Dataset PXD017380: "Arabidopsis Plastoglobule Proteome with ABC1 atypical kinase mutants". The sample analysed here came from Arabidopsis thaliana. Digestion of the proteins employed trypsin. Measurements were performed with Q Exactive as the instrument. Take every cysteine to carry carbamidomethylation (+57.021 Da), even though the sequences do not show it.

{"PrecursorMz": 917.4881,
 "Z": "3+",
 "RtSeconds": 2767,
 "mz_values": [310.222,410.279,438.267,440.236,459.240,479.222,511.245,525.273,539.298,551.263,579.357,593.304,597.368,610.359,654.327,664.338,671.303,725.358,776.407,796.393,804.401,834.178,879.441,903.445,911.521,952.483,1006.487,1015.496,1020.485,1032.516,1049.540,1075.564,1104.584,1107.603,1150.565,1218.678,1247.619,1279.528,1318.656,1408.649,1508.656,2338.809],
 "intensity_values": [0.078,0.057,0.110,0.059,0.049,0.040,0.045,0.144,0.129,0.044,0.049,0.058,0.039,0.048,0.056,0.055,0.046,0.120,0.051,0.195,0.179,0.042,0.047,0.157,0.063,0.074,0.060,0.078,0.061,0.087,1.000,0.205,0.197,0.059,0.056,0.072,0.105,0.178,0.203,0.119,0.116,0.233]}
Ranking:
- LNPLVSSLSLYDIANTPGVAADVGHIN (confidence 90%)
PTMs: none
Monoisotopic mass: 2749.4287 Da
Share of listed intensity explained: 48%
Observed mass: 2749.442 Da
Peaks accounted for: {"a4": 410.279, "b4": 438.267, "y11^2": 525.273, "y5": 539.298, "y6": 654.327, "y7": 725.358, "y8": 796.393, "b9": 911.521, "y10": 952.483, "y11-17": 1032.516, "y11": 1049.540, "y13-17": 1247.619, "y14-17": 1318.656}